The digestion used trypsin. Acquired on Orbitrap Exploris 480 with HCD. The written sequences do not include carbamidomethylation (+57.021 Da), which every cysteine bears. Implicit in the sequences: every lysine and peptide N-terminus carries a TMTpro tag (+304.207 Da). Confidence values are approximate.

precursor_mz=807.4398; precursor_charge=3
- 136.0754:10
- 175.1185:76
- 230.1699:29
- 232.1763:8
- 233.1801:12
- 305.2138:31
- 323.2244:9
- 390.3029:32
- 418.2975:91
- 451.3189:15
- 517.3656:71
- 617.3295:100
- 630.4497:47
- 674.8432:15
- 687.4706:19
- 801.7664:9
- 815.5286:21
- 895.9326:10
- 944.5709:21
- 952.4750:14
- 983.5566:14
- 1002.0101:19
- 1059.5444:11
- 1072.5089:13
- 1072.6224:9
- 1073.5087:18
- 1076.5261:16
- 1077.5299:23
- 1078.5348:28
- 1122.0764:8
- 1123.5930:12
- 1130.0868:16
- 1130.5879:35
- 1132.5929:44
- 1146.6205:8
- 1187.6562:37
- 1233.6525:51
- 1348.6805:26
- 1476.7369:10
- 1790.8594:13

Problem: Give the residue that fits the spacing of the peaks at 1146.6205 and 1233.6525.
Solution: The two peaks differ by 87.0320; this matches serine (S), residue mass 87.0320.

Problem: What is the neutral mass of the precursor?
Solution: A neutral mass of 2419.298 Da follows from (m/z − 1.00728) × 3.

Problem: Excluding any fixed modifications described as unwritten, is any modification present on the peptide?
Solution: No, nothing to report.

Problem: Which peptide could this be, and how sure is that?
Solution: IVLGQEQDSYGGKFDR
Estimated confidence: confident, 99%

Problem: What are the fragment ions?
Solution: {"y_8^2": 617.3295, "b_1": 418.2975, "y_1": 175.1185, "b_2": 517.3656, "y_8": 1233.6525, "b_3": 630.4497, "b_8": 1187.6562, "a_1": 390.3029, "tag ion": 305.2138, "y_9": 1348.6805, "b_5": 815.5286, "b_6": 944.5709, "b_4": 687.4706, "y_15^2": 1002.0101, "y_9^2": 674.8432, "y_14^2": 952.4750, "y_6": 983.5566, "y_13": 1790.8594, "b_15^2": 1123.5930, "imm(Y)": 136.0754, "y_13^2": 895.9326, "y_10": 1476.7369, "b_7": 1072.6224, "precursor-NH3^3": 801.7664, "y_7": 1146.6205}

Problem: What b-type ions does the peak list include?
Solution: b1, b2, b3, b4, b5, b6, b7, b8 and b15.

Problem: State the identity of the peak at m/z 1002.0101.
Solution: You are looking at y_15^2 at m/z 1002.0101, which corresponds to the last 15 residues (VLGQEQDSYGGKFDR), charge 2+.

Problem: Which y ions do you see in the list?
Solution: y1, y6, y7, y8, y9, y10, y13, y14 and y15.